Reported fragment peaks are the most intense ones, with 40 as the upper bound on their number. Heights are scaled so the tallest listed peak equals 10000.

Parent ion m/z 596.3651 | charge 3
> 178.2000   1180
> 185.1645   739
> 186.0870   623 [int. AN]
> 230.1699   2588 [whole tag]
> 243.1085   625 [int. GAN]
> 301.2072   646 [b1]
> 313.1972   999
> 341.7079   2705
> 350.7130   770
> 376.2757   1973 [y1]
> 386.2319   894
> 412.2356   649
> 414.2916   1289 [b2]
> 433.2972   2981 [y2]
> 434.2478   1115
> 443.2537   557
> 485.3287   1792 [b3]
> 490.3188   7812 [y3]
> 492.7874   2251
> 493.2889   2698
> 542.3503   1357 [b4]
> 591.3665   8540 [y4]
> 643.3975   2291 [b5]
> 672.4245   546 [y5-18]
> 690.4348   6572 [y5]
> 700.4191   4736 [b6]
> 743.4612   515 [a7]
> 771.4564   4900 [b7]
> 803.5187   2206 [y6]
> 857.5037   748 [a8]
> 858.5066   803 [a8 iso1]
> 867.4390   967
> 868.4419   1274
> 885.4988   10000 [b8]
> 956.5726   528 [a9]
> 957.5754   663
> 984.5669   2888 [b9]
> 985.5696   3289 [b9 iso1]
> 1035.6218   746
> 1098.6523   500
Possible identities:
  [TMT6plex]-AIAGTGANVIVTGGK[TMT6plex] (confidence 99%)
Modified residues: a TMT 6/10/11-plex tag on the N-terminus and a TMT 6/10/11-plex tag on K15
Calculated mass: 1786.0718 Da
Share of listed intensity explained: 79%
Bond coverage: 14 of 14
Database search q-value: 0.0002
Precursor neutral mass: 1786.073 Da
Residues the ladder does not order: none

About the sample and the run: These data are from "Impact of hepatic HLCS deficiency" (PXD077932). Sampled organism(s): Mus musculus. Sample details: run type: fraction series; material: liver; genotype: Hlcs floxed; time: 24 h fasted; tmt mix: eGFP-injected control and iCre-injected Hlcs liver knockout; fraction: 11. The digest was prepared with trypsin. Fragmentation by HCD; spectra measured on Orbitrap Fusion Lumos.